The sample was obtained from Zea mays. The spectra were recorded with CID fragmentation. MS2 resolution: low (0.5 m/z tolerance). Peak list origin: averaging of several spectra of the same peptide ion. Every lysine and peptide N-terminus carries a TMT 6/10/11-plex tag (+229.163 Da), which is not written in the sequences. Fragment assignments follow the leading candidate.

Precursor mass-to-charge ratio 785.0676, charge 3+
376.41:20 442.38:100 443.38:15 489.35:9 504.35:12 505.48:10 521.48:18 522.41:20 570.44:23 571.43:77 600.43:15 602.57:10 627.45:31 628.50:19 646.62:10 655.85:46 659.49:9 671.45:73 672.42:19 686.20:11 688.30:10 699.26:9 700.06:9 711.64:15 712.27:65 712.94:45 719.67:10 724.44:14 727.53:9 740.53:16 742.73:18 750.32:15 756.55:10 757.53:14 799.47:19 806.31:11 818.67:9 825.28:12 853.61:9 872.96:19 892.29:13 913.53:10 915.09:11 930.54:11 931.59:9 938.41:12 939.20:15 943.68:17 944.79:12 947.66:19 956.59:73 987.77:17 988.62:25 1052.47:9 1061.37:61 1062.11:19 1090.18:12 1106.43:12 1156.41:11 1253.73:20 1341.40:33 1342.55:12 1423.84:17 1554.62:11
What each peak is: y(4) = 442.38; y(5) = 570.44; y(6) = 627.45; y(8) = 799.47; y(9) = 930.54; y(10)^2+ = 522.41; b(3) = 571.43; b(7) = 943.68; b(9) = 1253.73; b(10)^2+ = 655.85; b(11) = 1423.84; b(11)^2+ = 712.27; b(16)^2+ = 956.59; b(18)^2+ = 1061.37; b(19)^2+ = 1090.18; y(7)-H2O = 724.44; y(9)-NH3 = 913.53; b(16)-H2O^2+ = 947.66; y(4) 13C = 443.38; b(7) 13C = 944.79
Best hit: DLIGPAM(ox)YFGLMGDGQPIGR
Estimated confidence: 99%
Not ruled out: n/a
PTMs: oxidation on M7
Chemical formula: C102[13C]4H166N25[15N]O30S2
Calculated monoisotopic mass: 2352.1809 Da
Share of listed intensity explained: 49%
From protein: Probable UDP-arabinopyranose mutase 1 (UPTG, P80607)
Order taken from the database: D1-I3, G4-M7, Y8-F9, G13-D14, P17-I18